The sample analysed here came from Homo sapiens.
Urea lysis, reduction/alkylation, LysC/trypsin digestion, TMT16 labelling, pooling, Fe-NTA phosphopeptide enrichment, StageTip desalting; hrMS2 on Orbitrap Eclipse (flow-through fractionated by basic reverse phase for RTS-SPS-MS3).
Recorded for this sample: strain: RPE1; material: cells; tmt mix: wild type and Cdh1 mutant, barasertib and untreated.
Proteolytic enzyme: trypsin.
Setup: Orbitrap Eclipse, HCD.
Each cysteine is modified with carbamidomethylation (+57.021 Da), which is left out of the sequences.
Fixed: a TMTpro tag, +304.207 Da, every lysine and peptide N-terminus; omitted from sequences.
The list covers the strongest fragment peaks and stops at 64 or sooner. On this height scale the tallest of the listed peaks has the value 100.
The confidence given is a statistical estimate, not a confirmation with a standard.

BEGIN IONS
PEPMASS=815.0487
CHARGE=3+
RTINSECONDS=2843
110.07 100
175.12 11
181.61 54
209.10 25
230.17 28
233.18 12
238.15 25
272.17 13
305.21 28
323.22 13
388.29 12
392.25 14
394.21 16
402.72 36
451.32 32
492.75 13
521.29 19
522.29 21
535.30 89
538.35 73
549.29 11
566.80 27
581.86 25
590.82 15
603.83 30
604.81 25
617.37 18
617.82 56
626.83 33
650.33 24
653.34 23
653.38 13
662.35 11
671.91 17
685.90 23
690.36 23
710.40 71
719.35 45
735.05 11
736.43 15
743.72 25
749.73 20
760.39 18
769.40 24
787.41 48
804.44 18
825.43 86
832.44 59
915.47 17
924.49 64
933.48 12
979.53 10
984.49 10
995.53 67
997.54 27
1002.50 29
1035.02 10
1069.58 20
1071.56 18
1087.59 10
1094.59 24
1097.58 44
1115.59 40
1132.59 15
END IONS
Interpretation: SEES[Phospho]LTS[Phospho]LHAVDGDSK (confidence 90%); alternatively SEESLT[Phospho]S[Phospho]LHAVDGDSK (confidence 5%)
Share of listed intensity explained: 41%; Bond coverage: 11 of 15; Measured neutral mass: 2442.124 Da
Identified fragments for the leading candidate:
  110.07 imm. H
  209.10 HA internal
  305.21 tag ion
  392.25 b1
  451.32 y1
  521.29 b2
  538.35 y2
  566.80 y8(2+)
  650.33 b3
  653.38 y3
  710.40 y4
  719.35 b4-H3PO4
  825.43 y5
  832.44 b5-H3PO4
  924.49 y6
  933.48 b6-H3PO4
  995.53 y7
  1132.59 y8